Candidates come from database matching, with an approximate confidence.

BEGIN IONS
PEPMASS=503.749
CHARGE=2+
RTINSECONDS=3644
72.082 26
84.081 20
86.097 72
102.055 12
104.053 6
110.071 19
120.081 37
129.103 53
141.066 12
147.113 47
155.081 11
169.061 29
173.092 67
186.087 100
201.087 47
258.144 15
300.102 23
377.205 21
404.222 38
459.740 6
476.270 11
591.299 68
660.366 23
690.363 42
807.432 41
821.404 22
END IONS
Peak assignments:
186.087 b2
591.299 y5
129.103 y1-H2O
147.113 y1
690.363 y6
169.061 b2-NH3
72.082 imm. V
300.102 b3-NH3
821.404 y7
377.205 y3
84.081 imm. K-NH3
258.144 y2-H2O
102.055 imm. E
476.270 y4
104.053 imm. M
Peptide call: ANMVDVTEK - 99%
Bond coverage: 6 of 8 | Neutral mass: 1005.483 Da | Order not shown by the fragments: A1-N2, T7-E8

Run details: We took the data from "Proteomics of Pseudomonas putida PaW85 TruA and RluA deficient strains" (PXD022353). Sampled organism(s): Pseudomonas putida KT2440. Experimental condition: strain: PaW85 (KT2440 isogenic); material: whole cells; genotype: rluA deletion; medium: M9 glucose + casamino acids; time: mid-log phase. Enzyme: trypsin. These spectra were measured on LTQ Orbitrap XL.